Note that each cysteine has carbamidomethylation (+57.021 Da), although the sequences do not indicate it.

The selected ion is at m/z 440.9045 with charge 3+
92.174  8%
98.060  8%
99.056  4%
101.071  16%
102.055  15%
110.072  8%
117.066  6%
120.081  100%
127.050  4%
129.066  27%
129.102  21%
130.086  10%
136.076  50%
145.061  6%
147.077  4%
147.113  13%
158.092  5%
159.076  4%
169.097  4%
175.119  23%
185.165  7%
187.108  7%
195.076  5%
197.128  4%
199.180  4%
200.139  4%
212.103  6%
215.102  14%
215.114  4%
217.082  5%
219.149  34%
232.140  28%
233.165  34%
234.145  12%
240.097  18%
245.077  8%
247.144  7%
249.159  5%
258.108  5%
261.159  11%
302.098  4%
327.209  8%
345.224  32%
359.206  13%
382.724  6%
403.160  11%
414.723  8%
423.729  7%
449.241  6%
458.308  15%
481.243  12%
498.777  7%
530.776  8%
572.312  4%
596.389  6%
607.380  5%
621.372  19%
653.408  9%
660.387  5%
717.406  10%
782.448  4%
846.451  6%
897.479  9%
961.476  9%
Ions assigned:
102.06,E immonium
120.08,F immonium
158.09,y1-17
175.12,y1
233.17,a2
261.16,b2
302.10,DEG internal
327.21,y6-64^2
359.21,y6^2
414.72,y7-18^2
423.73,y7^2
449.24,y8-64^2
481.24,y8^2
498.78,y9-64^2
530.78,y9^2
596.39,y5-64
653.41,y6-64
660.39,y5
717.41,y6
782.45,y7-64
846.45,y7
897.48,y8-64
961.48,y8
Peptide call: IFVDEGPIM[+15.9949]KR
Assignment confidence: 0.99
Formula: C59H97N15O17S | Precursor mass error: +0.7 ppm | Matched intensity: 41% | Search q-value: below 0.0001 | From protein: Large ribosomal subunit protein uL22 (rplV, B6EPT0) | Protein's organism: Aliivibrio salmonicida | Stretches of unproven order: I1-F2, P7-K10

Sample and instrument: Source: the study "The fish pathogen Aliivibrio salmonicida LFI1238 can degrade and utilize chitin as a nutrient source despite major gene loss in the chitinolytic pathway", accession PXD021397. This sample is of Aliivibrio salmonicida LFI1238 origin. The sample: strain: LFI1238; medium: minimal medium with 1% beta-chitin as sole carbon source; time: mid-exponential phase. Digestion was done with trypsin. Note that the data were acquired on Q Exactive with HCD fragmentation.